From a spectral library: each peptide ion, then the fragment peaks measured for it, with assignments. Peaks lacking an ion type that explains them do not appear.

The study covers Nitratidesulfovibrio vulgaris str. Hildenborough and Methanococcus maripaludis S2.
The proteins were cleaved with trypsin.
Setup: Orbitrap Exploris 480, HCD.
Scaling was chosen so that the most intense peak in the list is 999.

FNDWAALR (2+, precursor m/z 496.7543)
120.081 : 999 = imm F / 158.094 : 14 = y1-NH3 / 159.092 : 76 = imm W / 175.120 : 164 = y1 / 202.082 : 11 = ND-CO internal
230.079 : 31 = ND internal / 234.125 : 51 = a2 / 245.094 : 115 = b2-NH3 / 262.120 : 154 = b2 / 271.178 : 34 = y2-NH3
274.120 : 13 = DW-CO internal / 288.204 : 48 = y2 / 300.168 : 15 = y5-NH3^2 / 302.115 : 18 = DW internal / 329.161 : 11 = WAA internal
342.216 : 21 = y3-NH3 / 359.141 : 11 = b3-H2O / 359.242 : 216 = y3 / 360.120 : 44 = b3-NH3 / 377.147 : 130 = b3
413.254 : 19 = y4-NH3 / 414.708 : 12 = y7-NH3^2 / 416.157 : 17 = NDW internal / 430.279 : 619 = y4 / 444.188 : 13 = DWAA internal
487.751 : 11 = p-H2O^2 / 599.328 : 31 = y5-NH3 / 616.359 : 462 = y5 / 714.365 : 20 = y6-NH3 / 731.387 : 664 = y6
827.419 : 15 = y7-H2O / 828.404 : 115 = y7-NH3 / 845.431 : 369 = y7
P(correct): 99%

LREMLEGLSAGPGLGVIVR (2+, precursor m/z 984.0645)
158.093 : 58 = y1-NH3 / 175.120 : 999 = y1 / 185.165 : 71 = VI-CO internal / 201.124 : 55 = LS internal / 213.161 : 55 = VI internal
253.168 : 341 = b2-NH3 / 257.160 : 130 = y2-NH3 / 270.194 : 164 = b2 / 274.188 : 97 = y2 / 370.247 : 90 = y3-NH3
371.236 : 56 = a3 / 382.210 : 213 = b3-NH3 / 387.273 : 72 = y3 / 399.235 : 167 = b3 / 513.252 : 179 = b4-NH3
543.365 : 101 = y5 / 626.334 : 77 = b5-NH3 / 656.335 : 60 = b13^2 / 741.396 : 113 = b15^2 / 755.381 : 78 = b6-NH3
772.405 : 775 = b6 / 790.929 : 109 = b16^2 / 810.528 : 163 = y8 / 812.395 : 63 = b7-NH3 / 829.423 : 95 = b7
867.546 : 311 = y9 / 919.005 : 69 = y18-NH3^2 / 925.489 : 91 = b8-NH3 / 927.516 : 128 = y18^2 / 938.585 : 205 = y10
942.513 : 203 = b8 / 975.062 : 567 = p-H2O^2 / 1025.618 : 418 = y11 / 1029.546 : 125 = b9 / 1083.543 : 56 = b10-NH3
1100.582 : 196 = b10 / 1138.689 : 102 = y12 / 1157.593 : 195 = b11 / 1195.724 : 946 = y13 / 1311.662 : 81 = b13
1324.768 : 312 = y14 / 1424.747 : 94 = b14 / 1437.845 : 121 = y15 / 1481.789 : 66 = b15 / 1568.893 : 117 = y16
1580.852 : 103 = b16 / 1693.933 : 65 = b17 / 1697.939 : 149 = y17 / 1765.016 : 65 = a18 / 1793.018 : 198 = b18
P(correct): 99%

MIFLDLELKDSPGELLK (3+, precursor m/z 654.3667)
102.055 : 12 = imm E / 104.053 : 201 = imm M / 120.081 : 129 = imm F / 129.103 : 116 = y1-H2O / 130.087 : 38 = y1-NH3
147.113 : 86 = y1 / 187.145 : 90 = y3^2 / 201.124 : 29 = LD-CO internal / 215.140 : 28 = LE-CO internal / 217.138 : 999 = a2
229.119 : 34 = LD internal / 233.166 : 122 = IF-CO internal / 242.186 : 21 = y2-H2O / 243.135 : 21 = LE internal / 245.133 : 204 = b2
260.198 : 67 = y2 / 261.161 : 78 = IF internal / 284.125 : 13 = PGE internal / 300.158 : 12 = GEL internal / 342.202 : 15 = LDL internal
356.221 : 16 = LEL internal / 358.163 : 47 = DLE internal / 373.282 : 42 = y3 / 376.188 : 145 = FLD internal / 392.200 : 37 = b3
471.246 : 51 = LDLE internal / 489.273 : 46 = IFLD internal / 550.324 : 41 = y10^2 / 559.343 : 17 = y5 / 605.839 : 16 = y11-H2O^2
614.845 : 21 = y11^2 / 656.401 : 92 = y6 / 671.390 : 110 = y12^2 / 720.394 : 11 = y13-NH3^2 / 728.902 : 197 = y13^2
743.433 : 121 = y7 / 785.444 : 230 = y14^2 / 840.450 : 52 = y8-H2O / 849.971 : 24 = y15-H2O^2 / 858.464 : 186 = y8
858.979 : 837 = y15^2 / 915.522 : 130 = y16^2 / 986.556 : 145 = y9 / 1099.641 : 139 = y10 / 1210.663 : 12 = y11-H2O
1228.685 : 79 = y11 / 1341.772 : 25 = y12 / 1456.798 : 54 = y13
P(correct): 99%

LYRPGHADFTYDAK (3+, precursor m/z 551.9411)
110.072 : 216 = imm H / 120.081 : 196 = imm F / 129.103 : 595 = y1-H2O / 130.087 : 251 = y1-NH3 / 136.076 : 250 = imm Y
147.113 : 452 = y1 / 200.140 : 152 = y2-H2O / 218.151 : 999 = y2 / 249.160 : 165 = a2 / 263.104 : 59 = DF internal
333.178 : 150 = y3 / 362.699 : 518 = b6^2 / 364.150 : 57 = DFT internal / 380.147 : 137 = TYD internal / 398.219 : 179 = b7^2
433.257 : 279 = b3 / 455.732 : 842 = b8^2 / 496.240 : 159 = y4 / 529.264 : 241 = b9^2 / 534.248 : 63 = y9^2
545.933 : 56 = p-H2O^3 / 570.785 : 391 = b10-H2O^2 / 579.790 : 288 = b10^2 / 587.333 : 282 = b5 / 597.286 : 224 = y5
661.324 : 70 = b11^2 / 689.331 : 119 = y12^2 / 696.395 : 77 = a6 / 709.827 : 80 = b12-H2O^2 / 718.836 : 535 = b12^2
724.391 : 296 = b6 / 744.356 : 247 = y6 / 770.865 : 294 = y13^2 / 795.430 : 76 = b7 / 827.405 : 81 = p^2
859.388 : 318 = y7 / 910.459 : 195 = b8 / 930.427 : 281 = y8
P(correct): 99%

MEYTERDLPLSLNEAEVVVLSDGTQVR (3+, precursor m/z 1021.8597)
104.054 : 59 = imm M / 136.076 : 102 = imm Y / 171.150 : 49 = VV-CO internal / 175.120 : 190 = y1 / 183.150 : 49 = LP-CO internal
199.146 : 56 = VV internal / 201.088 : 56 = EA internal / 201.124 : 64 = LS internal / 211.146 : 62 = LP internal / 244.095 : 113 = NE internal
261.092 : 80 = b2 / 274.189 : 136 = y2 / 280.167 : 62 = PLS-H2O internal / 298.178 : 51 = PLS internal / 300.158 : 50 = AEV internal
315.132 : 92 = NEA internal / 402.249 : 66 = y3 / 503.298 : 77 = y4 / 525.309 : 65 = PLSLN internal / 560.318 : 507 = y5
568.260 : 54 = b9^2 / 654.348 : 126 = PLSLNE internal / 659.312 : 82 = b11-H2O^2 / 675.347 : 406 = y6 / 744.370 : 74 = y7-H2O
762.378 : 999 = y7 / 773.368 : 59 = b13-NH3^2 / 781.880 : 53 = b13^2 / 782.382 : 81 = b13^2 iso1 / 837.412 : 93 = b14-H2O^2
837.900 : 45 = b14-NH3^2 / 846.408 : 204 = b14^2 / 846.908 : 314 = b14^2 iso1 / 858.449 : 57 = y8-NH3 / 873.416 : 95 = b15-NH3^2
875.464 : 809 = y8 / 881.923 : 84 = b15^2 / 882.425 : 153 = b15^2 iso1 / 925.374 : 103 = b7 / 937.940 : 93 = b16-NH3^2
938.438 : 121 = b16-NH3^2 iso1 / 946.441 : 171 = b16^2 / 946.948 : 309 = b16^2 iso1 / 956.505 : 82 = y9-H2O / 974.531 : 787 = y9
995.974 : 77 = b17^2 / 996.476 : 159 = b17^2 iso1 / 1013.563 : 79 = y19^2 / 1036.989 : 45 = b18-NH3^2 / 1038.464 : 638 = b8
1045.515 : 50 = b18^2 / 1073.600 : 620 = y10 / 1127.597 : 62 = y21^2 / 1172.670 : 222 = y11 / 1248.594 : 196 = b10
1249.600 : 238 = b10 iso1 / 1301.698 : 137 = y12 / 1302.710 : 167 = y12 iso1 / 1317.635 : 59 = b11-H2O / 1318.621 : 53 = b11-NH3
1335.639 : 145 = b11 / 1372.761 : 103 = y13 / 1448.721 : 170 = b12
P(correct): 99%